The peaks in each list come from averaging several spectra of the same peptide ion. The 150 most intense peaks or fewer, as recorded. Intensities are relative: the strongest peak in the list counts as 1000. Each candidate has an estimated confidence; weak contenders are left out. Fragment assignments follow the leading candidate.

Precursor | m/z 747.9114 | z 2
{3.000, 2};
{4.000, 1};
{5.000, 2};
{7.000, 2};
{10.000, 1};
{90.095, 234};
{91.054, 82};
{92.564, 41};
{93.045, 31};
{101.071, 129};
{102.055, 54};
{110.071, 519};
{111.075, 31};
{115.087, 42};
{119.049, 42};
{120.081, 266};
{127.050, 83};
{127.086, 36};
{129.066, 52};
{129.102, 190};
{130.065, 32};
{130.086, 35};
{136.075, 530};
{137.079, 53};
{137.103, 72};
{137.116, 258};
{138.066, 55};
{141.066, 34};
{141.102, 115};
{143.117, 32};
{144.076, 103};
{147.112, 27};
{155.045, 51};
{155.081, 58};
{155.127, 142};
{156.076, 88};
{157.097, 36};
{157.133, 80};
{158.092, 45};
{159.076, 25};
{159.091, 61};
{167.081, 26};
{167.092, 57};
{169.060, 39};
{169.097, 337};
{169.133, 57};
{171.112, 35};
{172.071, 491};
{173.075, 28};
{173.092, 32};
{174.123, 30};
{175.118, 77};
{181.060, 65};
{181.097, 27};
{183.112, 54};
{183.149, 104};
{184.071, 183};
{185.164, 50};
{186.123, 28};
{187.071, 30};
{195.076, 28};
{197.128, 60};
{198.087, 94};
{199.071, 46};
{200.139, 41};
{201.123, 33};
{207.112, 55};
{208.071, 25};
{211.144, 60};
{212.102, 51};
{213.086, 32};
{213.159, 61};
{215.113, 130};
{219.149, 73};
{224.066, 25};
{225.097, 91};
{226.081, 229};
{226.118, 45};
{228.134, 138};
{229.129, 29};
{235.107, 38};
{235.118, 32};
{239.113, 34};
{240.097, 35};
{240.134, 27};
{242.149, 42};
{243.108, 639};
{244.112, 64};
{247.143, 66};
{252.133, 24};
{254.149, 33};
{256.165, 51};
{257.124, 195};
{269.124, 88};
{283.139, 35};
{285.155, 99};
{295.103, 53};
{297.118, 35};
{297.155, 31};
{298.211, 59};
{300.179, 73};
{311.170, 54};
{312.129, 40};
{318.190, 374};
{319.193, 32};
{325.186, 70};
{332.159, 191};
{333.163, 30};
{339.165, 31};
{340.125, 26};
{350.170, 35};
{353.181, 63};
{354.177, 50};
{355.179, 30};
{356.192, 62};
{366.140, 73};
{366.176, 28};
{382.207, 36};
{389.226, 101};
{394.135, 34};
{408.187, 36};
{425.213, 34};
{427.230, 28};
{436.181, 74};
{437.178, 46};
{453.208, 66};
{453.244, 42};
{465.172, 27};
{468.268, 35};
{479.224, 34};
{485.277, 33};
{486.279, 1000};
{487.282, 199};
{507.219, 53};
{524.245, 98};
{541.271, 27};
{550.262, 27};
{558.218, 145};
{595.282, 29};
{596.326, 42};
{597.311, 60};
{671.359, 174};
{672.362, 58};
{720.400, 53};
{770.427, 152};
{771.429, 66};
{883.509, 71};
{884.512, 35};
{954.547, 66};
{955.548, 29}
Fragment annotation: 155.127 [y1]; 318.190 [y2]; 389.226 [y3]; 486.279 [y4]; 671.359 [y6]; 770.427 [y7]; 883.509 [y8]; 954.547 [y9]; 172.071 [b2]; 243.108 [b3]; 356.192 [b4]; 541.271 [b6]; 137.116 [y1-H2O]; 300.179 [y2-H2O]; 468.268 [y4-H2O]; 597.311 [y5-NH3]; 155.045 [b2-NH3]; 225.097 [b3-H2O]; 226.081 [b3-NH3]; 339.165 [b4-NH3]; 453.208 [b5-NH3]; 524.245 [b6-NH3]; 595.282 [b7-NH3]; 144.076 [a2]; 215.113 [a3]; 129.066 [GA internal]; 129.102 [VG-CO internal]; 141.102 [PA-CO internal]; 157.097 [VG internal]; 169.097 [PA internal]; 185.164 [IV-CO internal]; 200.139 [LN-CO internal]; 207.112 [AY-CO internal]; 213.159 [IV internal]; 226.118 [QP internal]; 228.134 [LN internal]; 235.107 [AY internal]; 242.149 [GAL internal]; 256.165 [AAI internal]; 257.124 [NAA internal]; 283.139 [GQP internal]; 285.155 [VGQ internal]; 297.155 [QPA internal]; 332.159 [PAY internal]; 354.177 [GQPA internal]; 382.207 [VGQP internal]; 101.071 [immonium Q]; 136.075 [immonium Y]; 137.079 [immonium Y M+1]; 173.075 [b2 M+1]; 244.112 [b3 M+1]; 319.193 [y2 M+1]; 333.163 [PAY internal M+1]; 487.282 [y4 M+1]; 672.362 [y6 M+1]; 771.429 [y7 M+1]; 884.512 [y8 M+1]; 955.548 [y9 M+1]
Leading candidate: NGALNAAIVGQPAYK[Label:13C(6)15N(2)] (prob. 99%)
Modifications: a heavy SILAC label on K15; Chemical formula: C60[13C]6H107N17[15N]2O20; Calculated monoisotopic mass: 1493.8082 Da; Backbone bonds with an ion: 11 of 14; From protein: Bifunctional aldehyde-alcohol dehydrogenase AdhE (adhE, P0A9Q7); Residues: 289-303; Organism: Escherichia coli; Order taken from the database: N1-G2, N5-A6, G10-Q11

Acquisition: Sample species: Escherichia coli. Fragment ions were generated by HCD.